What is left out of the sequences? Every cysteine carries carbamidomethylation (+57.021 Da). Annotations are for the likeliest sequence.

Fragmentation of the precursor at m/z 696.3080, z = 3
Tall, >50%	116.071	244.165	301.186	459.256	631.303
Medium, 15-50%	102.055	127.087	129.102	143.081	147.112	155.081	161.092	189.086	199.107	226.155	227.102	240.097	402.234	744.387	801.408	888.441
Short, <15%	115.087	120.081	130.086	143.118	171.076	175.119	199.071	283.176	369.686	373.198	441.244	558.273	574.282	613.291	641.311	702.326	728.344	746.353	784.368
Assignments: y(1) +K at 147.112, y(2) +P at 244.165, y(3) +G at 301.186, y(4) +T at 402.234, y(5) +G at 459.256, y(6) +D at 574.282, y(7) +G at 631.303, y(8) +L at 744.387, y(9) +G at 801.408, y(10) +S at 888.441, b(2) +ST at 189.086, y(1)-H2O at 129.102, y(1)-NH3 at 130.086, y(2)-H2O at 226.155, y(3)-H2O at 283.176, y(5)-H2O at 441.244, y(7)-H2O at 613.291, y(16)-NH3²⁺ at 784.368, b(2)-H2O at 171.076, b(7)-H3PO4 at 746.353, a(2) at 161.092, int. GP-CO at 127.087, int. GP at 155.081, int. PE-CO at 199.107, int. PE at 227.102, Imm-E at 102.055, Imm-F at 120.081
Rank 1: STS(+79.97)FRQGPEESGLGDGTGPK
Confidence in the match: 75%
Next best: S(+79.97)TSFRQGPEESGLGDGTGPK, probability 10%; ST(+79.97)SFRQGPEESGLGDGTGPK, probability 10%
Source protein: Unconventional myosin-XVIIIa (MYO18A, Q92614) | Residues: 726-745

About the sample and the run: The sample under study is from Homo sapiens. Conditions of this sample: health: multiple myeloma; strain: MM.1S; extract: phosphopeptide enrichment (Fe3+-IMAC). Proteins were digested with trypsin. Fragmentation was carried out by HCD, with Q Exactive Plus as the instrument.